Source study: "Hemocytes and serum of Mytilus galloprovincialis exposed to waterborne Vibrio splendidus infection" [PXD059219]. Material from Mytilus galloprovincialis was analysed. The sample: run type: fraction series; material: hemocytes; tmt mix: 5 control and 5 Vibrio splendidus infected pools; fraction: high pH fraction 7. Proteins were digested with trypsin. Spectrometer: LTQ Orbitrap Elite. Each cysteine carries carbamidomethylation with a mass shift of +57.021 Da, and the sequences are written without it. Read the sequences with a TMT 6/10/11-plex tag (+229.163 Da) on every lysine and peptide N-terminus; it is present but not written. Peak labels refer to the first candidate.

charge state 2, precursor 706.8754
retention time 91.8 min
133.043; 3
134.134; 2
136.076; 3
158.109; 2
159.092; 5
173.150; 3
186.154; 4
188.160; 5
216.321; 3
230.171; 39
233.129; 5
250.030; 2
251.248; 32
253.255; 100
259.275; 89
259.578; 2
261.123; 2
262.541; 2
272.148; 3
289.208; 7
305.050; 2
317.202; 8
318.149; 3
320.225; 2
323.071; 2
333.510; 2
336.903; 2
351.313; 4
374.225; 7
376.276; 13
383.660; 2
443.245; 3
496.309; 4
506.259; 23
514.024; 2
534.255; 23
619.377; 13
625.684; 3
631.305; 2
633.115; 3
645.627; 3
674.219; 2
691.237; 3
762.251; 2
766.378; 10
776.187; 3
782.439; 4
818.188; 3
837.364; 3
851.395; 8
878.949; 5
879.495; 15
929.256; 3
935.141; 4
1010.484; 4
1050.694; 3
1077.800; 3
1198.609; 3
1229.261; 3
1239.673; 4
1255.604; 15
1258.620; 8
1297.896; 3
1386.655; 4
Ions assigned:
y1+ +K 376.276
y3+ +GW 619.377
y4+ +Y 782.439
y5+ +P 879.495
b1+ +S 317.202
b2+ +G 374.225
b3+ +C 534.255
b4+ +P 631.305
b6+ +YG 851.395
a1+ 289.208
a3+ 506.259
Imm-C(cam) 133.043
Imm-Y 136.076
Imm-W 159.092
intact tag 230.171
Putative peptide: SGCPYGWK - confident
Molecular formula: C59[13C]8H99N13[15N]2O16S
Theoretical neutral mass: 1411.7324 Da
Mass error: +2.7 ppm
Matched intensity: 31%
Cleavages seen: 7 of 7
Species: Mytilus galloprovincialis